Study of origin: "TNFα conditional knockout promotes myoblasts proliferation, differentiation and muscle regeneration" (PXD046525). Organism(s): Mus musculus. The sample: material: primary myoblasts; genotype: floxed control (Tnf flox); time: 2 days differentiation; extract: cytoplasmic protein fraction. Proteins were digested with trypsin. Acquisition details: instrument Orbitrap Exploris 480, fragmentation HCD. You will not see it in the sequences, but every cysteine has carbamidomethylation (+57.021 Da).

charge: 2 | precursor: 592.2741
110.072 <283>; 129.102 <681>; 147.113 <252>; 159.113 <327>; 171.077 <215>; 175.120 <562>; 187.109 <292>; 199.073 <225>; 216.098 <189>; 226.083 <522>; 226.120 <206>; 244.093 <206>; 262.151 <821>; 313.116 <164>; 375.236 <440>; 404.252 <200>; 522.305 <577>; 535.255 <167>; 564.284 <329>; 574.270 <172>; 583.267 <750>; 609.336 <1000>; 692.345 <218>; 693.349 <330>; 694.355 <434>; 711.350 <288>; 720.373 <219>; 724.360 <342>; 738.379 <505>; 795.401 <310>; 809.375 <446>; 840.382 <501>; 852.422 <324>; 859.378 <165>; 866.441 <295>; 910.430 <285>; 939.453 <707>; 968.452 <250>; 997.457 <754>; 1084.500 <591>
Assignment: QSQEFCGSLK [confident, 98%]
Molecular formula: C49H78N14O18S; Calculated monoisotopic mass: 1182.5339 Da; Error: -0.2 ppm; Share of listed intensity explained: 20%; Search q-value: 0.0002; From protein: Acetylcholine receptor subunit gamma (Chrng, P04760); Neutral mass: 1182.534 Da; Order not shown by the fragments: Q1-S2, Q3-E4, G7-L9
Matched peaks: 129.102 [y1-H2O], 147.113 [y1], 199.073 [b2-NH3], 216.098 [b2], 404.252 [y4], 564.284 [y5], 583.267 [parent-H2O^2+], 711.350 [y6], 968.452 [y8]
Likely interfering peptide: ENSNESFISR, charge 2, m/z 591.77; its peaks: 175.120 [y1], 244.093 [b2], 262.151 [y2], 375.236 [y3], 522.305 [y4], 609.336 [y5], 738.379 [y6], 852.422 [y7], 939.453 [y8]